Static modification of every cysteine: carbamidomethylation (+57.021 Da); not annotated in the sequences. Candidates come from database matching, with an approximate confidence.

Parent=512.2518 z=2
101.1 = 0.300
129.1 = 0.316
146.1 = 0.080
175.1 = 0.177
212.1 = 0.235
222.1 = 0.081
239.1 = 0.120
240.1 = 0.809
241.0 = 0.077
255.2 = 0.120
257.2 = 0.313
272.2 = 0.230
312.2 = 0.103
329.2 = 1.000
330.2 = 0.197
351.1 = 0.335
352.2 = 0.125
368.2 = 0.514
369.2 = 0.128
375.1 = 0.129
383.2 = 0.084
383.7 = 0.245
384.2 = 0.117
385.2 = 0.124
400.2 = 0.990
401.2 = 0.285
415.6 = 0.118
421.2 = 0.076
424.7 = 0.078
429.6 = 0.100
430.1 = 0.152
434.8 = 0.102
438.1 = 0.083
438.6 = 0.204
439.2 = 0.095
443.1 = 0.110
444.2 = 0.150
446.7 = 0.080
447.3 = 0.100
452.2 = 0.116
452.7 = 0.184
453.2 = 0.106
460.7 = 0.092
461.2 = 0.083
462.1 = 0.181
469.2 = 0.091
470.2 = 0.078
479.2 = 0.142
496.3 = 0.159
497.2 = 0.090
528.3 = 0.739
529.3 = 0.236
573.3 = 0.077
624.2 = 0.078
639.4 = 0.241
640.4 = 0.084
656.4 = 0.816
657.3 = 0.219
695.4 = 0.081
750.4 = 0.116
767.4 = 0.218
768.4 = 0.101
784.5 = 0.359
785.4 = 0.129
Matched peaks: y1 175.1; y2 272.2; y3 329.2; y4 400.2; y5 528.3; y6 656.4; y7 784.5; b2 240.1; b3 368.2; b4 496.3; b5 624.2; b6 695.4; y2-NH3 255.2; y3-NH3 312.2; y4-NH3 383.2; y6-NH3 639.4; y7-NH3 767.4; b2-H2O 222.1; b3-NH3 351.1; b4-NH3 479.2; a2 212.1; b3 iso1 369.2; y4 iso1 401.2; y5 iso1 529.3; y6-NH3 iso1 640.4; y6 iso1 657.3; y7-NH3 iso1 768.4; y7 iso1 785.4
Best hit: [-17.0265]-QQQQQAGPR (secure, 99%)
Elemental formula: C41H66N16O15
Bonds covered: 7 of 8
Species: Chlamydomonas reinhardtii
Neutral mass: 1022.489 Da
Stretches of unproven order: Q1-Q2

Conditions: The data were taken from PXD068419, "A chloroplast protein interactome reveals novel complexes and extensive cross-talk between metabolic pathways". The sample was obtained from Chlamydomonas reinhardtii. The sample: material: cells; genotype: expressing Venus-3xFLAG-tagged chloroplast protein; treatment: anti-FLAG affinity purification; medium: TP medium, air bubbling, 150 umol photons m-2 s-1 light; extract: FLAG pull-down eluate, in-gel tryptic digest. Peptides were produced with trypsin as the protease. Instrument = Orbitrap Fusion Lumos. Fragment m/z values are accurate only to about 0.5.